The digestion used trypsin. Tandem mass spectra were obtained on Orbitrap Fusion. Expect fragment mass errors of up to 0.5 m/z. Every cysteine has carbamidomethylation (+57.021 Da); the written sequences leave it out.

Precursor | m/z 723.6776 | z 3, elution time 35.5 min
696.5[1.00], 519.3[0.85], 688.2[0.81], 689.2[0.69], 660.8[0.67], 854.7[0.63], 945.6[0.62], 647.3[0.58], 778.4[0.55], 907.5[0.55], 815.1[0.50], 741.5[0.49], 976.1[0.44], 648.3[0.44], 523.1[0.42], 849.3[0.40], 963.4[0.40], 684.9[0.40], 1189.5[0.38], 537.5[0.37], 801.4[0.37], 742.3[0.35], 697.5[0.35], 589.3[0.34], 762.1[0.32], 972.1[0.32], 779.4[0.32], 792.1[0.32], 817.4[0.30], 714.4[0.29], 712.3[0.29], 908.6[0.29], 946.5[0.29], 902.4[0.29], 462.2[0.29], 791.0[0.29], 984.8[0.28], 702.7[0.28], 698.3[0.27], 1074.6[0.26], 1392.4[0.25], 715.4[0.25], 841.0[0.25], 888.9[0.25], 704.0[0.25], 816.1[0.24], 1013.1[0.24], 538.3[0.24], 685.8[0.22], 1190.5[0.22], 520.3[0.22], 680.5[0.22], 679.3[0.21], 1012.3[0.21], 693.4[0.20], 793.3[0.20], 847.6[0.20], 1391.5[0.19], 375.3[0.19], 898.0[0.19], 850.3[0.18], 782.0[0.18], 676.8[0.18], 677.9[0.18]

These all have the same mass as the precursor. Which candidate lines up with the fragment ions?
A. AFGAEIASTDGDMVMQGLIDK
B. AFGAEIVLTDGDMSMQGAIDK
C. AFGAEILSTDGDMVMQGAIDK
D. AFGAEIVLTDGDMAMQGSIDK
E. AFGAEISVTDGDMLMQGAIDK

D
Totals of matched b and y ions: 7 for A, 14 for B, 7 for C, 18 for D and 9 for E.

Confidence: 99%
Interpreted peaks: 375.3 (y3), 462.2 (y4), 519.3 (y5), 647.3 (y6), 778.4 (y7), 849.3 (y8), 684.9 (y13^2), 741.5 (y14^2), 791.0 (y15^2), 847.6 (y16^2), 976.1 (y19^2), 589.3 (b6), 688.2 (b7), 801.4 (b8), 902.4 (b9), 1074.6 (b11), 1189.5 (b12), 660.8 (b13^2), 1391.5 (b14), 696.5 (b14^2), 762.1 (b15^2), 854.7 (b17^2), 898.0 (b18^2), 1012.3 (b20^2), 782.0 (y15-18^2), 888.9 (b18-18^2), 945.6 (b19-18^2), 520.3 (y5 iso1), 779.4 (y7 iso1), 850.3 (y8 iso1), 1190.5 (b12 iso1)